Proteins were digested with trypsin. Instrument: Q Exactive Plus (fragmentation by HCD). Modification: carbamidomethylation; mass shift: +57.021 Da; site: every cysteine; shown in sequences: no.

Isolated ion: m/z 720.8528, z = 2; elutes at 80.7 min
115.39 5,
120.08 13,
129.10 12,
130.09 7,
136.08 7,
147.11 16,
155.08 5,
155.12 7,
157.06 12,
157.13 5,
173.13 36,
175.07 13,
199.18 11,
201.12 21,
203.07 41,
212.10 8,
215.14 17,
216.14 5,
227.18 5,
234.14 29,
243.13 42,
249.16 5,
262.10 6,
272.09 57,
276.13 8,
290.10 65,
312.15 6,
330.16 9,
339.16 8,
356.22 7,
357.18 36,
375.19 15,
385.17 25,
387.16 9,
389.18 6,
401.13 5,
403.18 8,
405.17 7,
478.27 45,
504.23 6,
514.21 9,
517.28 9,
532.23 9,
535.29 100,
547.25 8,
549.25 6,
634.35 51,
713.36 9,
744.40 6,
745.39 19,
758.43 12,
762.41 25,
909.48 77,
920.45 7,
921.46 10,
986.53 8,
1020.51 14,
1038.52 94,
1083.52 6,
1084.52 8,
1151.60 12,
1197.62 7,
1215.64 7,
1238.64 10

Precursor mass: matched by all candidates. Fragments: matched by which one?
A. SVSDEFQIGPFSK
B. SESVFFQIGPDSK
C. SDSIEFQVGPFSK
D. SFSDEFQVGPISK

C, which is SDSIEFQVGPFSK. A count of matched b and y ions gives 4 for A, 5 for B, 14 for C and 2 for D.

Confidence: 99%
Labelled peaks: 147.11: y1, 234.14: y2, 478.27: y4, 535.29: y5, 634.35: y6, 762.41: y7, 909.48: y8, 1038.52: y9, 1151.60: y10, 1238.64: y11, 203.07: b2, 290.10: b3, 403.18: b4, 532.23: b5, 129.10: y1-H2O, 130.09: y1-NH3, 216.14: y2-H2O, 517.28: y5-H2O, 744.40: y7-H2O, 745.39: y7-NH3, 1020.51: y9-H2O, 272.09: b3-H2O, 385.17: b4-H2O, 514.21: b5-H2O, 175.07: a2, 262.10: a3, 375.19: a4, 155.08: internal-GP, 173.13: internal-SI-CO, 201.12: internal-SI, 215.14: internal-IE-CO, 243.13: internal-IE, 276.13: internal-FQ, 312.15: internal-SIE-H2O, 330.16: internal-SIE, 387.16: internal-EFQ-H2O, 389.18: internal-GPFS, 405.17: internal-EFQ, 120.08: Imm-F